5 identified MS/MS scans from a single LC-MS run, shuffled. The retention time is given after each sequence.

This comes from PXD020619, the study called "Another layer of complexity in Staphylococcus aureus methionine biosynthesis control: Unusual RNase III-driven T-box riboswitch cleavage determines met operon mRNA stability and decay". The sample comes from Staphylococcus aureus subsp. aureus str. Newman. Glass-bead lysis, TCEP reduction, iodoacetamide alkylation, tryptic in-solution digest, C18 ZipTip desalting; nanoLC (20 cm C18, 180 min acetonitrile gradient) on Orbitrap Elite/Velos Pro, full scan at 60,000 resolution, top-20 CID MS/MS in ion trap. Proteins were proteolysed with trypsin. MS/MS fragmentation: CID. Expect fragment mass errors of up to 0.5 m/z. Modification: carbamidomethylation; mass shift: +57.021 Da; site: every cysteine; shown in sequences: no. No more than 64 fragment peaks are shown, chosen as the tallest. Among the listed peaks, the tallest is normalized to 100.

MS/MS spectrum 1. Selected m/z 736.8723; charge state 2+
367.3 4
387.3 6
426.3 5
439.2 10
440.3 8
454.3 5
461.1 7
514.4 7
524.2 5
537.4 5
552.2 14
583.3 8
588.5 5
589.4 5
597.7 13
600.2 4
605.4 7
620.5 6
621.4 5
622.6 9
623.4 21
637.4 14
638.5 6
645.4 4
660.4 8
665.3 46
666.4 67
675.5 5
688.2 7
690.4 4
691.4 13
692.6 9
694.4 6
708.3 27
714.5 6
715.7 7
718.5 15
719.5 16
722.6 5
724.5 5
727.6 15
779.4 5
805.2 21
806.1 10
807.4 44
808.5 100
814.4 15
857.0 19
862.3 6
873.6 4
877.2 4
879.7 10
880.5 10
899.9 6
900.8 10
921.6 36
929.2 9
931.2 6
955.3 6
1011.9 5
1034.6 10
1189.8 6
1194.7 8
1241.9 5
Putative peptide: FMCLIAAPEGVEK[Label:13C(6)15N(2)]
Confidence: 0.99
What each peak is: b3 = 439.2; y4 = 440.3; a4 = 524.2; b4 = 552.2; a5 = 637.4; b5 = 665.3; y6 = 666.4; y7-H2O = 719.5; b7 = 807.4; y8 = 808.5; y9 = 921.6; y10 = 1034.6; y11 = 1194.7
RT (min): 96.7

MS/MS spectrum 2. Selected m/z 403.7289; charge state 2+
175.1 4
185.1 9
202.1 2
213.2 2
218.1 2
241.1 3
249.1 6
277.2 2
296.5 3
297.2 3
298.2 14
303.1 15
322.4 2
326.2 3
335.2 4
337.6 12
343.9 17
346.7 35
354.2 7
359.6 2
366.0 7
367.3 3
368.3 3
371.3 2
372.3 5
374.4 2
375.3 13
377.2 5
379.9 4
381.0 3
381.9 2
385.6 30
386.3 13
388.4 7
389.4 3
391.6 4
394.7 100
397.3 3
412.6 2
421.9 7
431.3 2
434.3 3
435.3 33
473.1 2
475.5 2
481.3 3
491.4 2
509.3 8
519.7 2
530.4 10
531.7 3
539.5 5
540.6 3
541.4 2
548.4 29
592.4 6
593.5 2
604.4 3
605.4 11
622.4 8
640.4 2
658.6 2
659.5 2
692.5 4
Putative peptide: GGSGLHLR[Label:13C(6)15N(4)]
Confidence: 0.99
What each peak is: y1 = 185.1; b4-H2O = 241.1; y2 = 298.2; y6²⁺ = 346.7; b5-H2O = 354.2; b5 = 372.3; y7²⁺ = 375.3; parent-H2O²⁺ = 394.7; y3 = 435.3; a6 = 481.3; b6 = 509.3; y4-H2O = 530.4; y4 = 548.4; b7-H2O = 604.4; y5 = 605.4; b7 = 622.4; y6 = 692.5
RT (min): 24.4

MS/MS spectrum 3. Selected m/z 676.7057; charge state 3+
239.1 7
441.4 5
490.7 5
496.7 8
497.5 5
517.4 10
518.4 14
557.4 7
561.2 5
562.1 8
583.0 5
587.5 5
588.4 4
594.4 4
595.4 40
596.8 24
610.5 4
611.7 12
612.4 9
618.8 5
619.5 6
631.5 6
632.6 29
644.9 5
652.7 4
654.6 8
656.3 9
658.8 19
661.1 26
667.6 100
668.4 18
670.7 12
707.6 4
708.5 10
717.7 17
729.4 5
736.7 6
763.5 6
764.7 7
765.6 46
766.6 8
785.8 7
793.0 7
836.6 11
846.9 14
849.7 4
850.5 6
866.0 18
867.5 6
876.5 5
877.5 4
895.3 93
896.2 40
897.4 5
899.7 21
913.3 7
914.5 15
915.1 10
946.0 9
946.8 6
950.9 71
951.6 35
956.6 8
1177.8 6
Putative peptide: MVNVILDK[Label:13C(6)15N(2)]EAAAGLPEDVK[Label:13C(6)15N(2)]
Confidence: 0.99
What each peak is: b5 = 557.4; y5 = 595.4; b11²⁺ = 596.8; b12²⁺ = 632.6; b13²⁺ = 661.1; y6 = 708.5; b14²⁺ = 717.7; y14²⁺ = 736.7; y7 = 765.6; y7+i = 766.6; y15²⁺ = 793.0; y8 = 836.6; y17²⁺ = 899.7
RT (min): 92.9

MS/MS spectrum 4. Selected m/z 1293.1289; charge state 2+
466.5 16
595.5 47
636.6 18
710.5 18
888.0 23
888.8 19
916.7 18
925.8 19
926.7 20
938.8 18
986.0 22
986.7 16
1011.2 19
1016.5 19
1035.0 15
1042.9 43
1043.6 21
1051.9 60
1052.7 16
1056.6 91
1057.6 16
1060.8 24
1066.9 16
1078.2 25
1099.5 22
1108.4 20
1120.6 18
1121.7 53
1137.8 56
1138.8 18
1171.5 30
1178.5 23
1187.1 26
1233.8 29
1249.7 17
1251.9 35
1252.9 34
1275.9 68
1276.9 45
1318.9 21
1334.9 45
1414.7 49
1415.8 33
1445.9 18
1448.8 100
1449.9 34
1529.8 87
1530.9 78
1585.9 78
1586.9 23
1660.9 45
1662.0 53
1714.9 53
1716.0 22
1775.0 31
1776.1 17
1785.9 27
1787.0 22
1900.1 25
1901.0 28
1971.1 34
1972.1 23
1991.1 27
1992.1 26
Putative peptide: VLMSALANAEHNYDMNTDELVVK[Label:13C(6)15N(2)]
Confidence: 0.99
What each peak is: y4 = 466.5; y5 = 595.5; y6 = 710.5; y8 = 925.8; b17²⁺ = 938.8; y17²⁺ = 986.0; y18²⁺ = 1042.9; y9 = 1056.6; y9+i = 1057.6; b19²⁺ = 1060.8; y19²⁺ = 1078.2; b11-NH3 = 1120.6; y20²⁺ = 1121.7; b11 = 1137.8; b11+i = 1138.8; y10 = 1171.5; y21²⁺ = 1187.1; b12-H2O = 1233.8; b12 = 1251.9; b12+i = 1252.9; y11 = 1334.9; b13 = 1414.7; b13+i = 1415.8; y12 = 1448.8; y12+i = 1449.9; b14 = 1529.8; b14+i = 1530.9; y13 = 1585.9; y13+i = 1586.9; b15 = 1660.9; b15+i = 1662.0; y14 = 1714.9; y14+i = 1716.0; b16 = 1775.0; b16+i = 1776.1; y15 = 1785.9; y15+i = 1787.0; y16 = 1900.1; y16+i = 1901.0; y17 = 1971.1; y17+i = 1972.1; b18 = 1991.1; b18+i = 1992.1
RT (min): 108.5

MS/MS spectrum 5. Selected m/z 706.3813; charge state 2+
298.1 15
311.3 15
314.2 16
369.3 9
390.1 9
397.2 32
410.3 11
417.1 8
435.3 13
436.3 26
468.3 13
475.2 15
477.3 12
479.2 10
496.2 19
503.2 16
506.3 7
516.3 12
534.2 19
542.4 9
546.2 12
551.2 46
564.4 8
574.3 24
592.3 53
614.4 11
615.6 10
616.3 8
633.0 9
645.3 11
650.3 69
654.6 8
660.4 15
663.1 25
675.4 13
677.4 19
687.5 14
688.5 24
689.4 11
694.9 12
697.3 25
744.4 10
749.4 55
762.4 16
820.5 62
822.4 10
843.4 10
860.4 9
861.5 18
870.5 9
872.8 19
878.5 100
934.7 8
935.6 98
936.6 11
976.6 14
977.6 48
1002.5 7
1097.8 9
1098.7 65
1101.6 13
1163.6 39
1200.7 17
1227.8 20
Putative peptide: LAEYDIPAEVVGK[Label:13C(6)15N(2)]
Confidence: 0.99
What each peak is: y3 = 311.3; b3 = 314.2; y4 = 410.3; y9²⁺ = 468.3; b4 = 477.3; a5 = 564.4; b5-H2O = 574.3; b5 = 592.3; y11²⁺ = 614.4; a6 = 677.4; parent-H2O²⁺ = 697.3; y8 = 820.5; y9 = 935.6; y9+i = 936.6; b9 = 1002.5; y10 = 1098.7; b10 = 1101.6; b11 = 1200.7; y11 = 1227.8
RT (min): 92.1